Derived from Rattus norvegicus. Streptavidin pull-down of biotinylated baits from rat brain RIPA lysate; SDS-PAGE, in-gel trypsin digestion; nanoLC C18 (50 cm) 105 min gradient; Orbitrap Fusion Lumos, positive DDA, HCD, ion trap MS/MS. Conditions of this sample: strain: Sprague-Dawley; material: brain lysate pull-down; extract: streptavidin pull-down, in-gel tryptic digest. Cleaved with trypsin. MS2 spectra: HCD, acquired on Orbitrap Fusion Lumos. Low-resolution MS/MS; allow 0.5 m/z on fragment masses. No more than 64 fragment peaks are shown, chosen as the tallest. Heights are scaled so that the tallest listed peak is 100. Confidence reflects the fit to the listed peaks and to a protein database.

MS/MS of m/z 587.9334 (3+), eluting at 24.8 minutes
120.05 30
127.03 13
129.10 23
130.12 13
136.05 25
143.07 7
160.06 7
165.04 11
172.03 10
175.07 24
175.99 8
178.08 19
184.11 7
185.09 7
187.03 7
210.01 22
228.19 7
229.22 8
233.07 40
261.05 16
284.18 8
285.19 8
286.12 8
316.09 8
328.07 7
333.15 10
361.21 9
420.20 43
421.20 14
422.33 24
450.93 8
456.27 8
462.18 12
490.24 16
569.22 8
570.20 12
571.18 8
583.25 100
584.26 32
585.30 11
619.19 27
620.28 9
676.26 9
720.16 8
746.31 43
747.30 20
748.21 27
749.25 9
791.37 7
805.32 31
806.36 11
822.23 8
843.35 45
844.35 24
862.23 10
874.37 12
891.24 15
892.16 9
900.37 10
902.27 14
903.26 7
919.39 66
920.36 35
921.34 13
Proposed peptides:
- (cam)-RFEEEGNPYYSSAR | 50%
- RFE(cam)EEGNPYYSSAR | 15%
Observed mass: 1760.778 Da
Annotated peaks, assuming the first: {"y1": 175.07, "y3": 333.15, "y4": 420.20, "y5": 583.25, "y6": 746.31, "y7": 843.35, "y7++": 422.33, "b2": 361.21, "b3": 490.24, "b4": 619.19, "b5": 748.21, "b6": 805.32, "b7": 919.39, "y2-H2O": 228.19, "y3-NH3": 316.09, "a3": 462.18, "imm. F": 120.05, "imm. Y": 136.05, "y4 isotope": 421.20, "y5 isotope": 584.26, "b4 isotope": 620.28, "y6 isotope": 747.30, "b5 isotope": 749.25, "b6 isotope": 806.36, "y7 isotope": 844.35, "b7 isotope": 920.36}